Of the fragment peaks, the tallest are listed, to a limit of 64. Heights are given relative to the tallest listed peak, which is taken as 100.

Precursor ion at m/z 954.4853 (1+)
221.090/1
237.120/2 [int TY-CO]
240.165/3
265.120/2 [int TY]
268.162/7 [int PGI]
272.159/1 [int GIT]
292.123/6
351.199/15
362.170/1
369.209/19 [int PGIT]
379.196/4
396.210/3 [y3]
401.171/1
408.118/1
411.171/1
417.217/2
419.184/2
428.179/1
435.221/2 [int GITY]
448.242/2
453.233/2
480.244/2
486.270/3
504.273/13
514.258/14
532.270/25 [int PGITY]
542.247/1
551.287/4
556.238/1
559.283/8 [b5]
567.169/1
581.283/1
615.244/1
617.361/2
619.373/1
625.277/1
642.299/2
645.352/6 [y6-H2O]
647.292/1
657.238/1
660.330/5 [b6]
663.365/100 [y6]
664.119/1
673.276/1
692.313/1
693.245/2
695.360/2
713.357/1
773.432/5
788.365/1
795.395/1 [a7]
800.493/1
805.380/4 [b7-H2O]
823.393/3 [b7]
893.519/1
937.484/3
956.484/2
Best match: YQPGITYI 98%
PTMs: none
Calculated monoisotopic mass: 953.4858 Da
Mass error: -8.2 ppm
Matched intensity: 62%
Backbone bonds with an ion: 4 of 7
Stretches of unproven order: Y1-Q2, P3-I5

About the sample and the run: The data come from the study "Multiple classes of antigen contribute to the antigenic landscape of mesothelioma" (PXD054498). Sample: Homo sapiens. Sample details: material: pleural effusion cells; clinical group: epithelioid malignant pleural mesothelioma; extract: HLA class I peptides (W6/32 immunoprecipitation). The peptides went into the measurement without being digested by a protease. Spectra were acquired on Bruker Daltonics timsTOF series.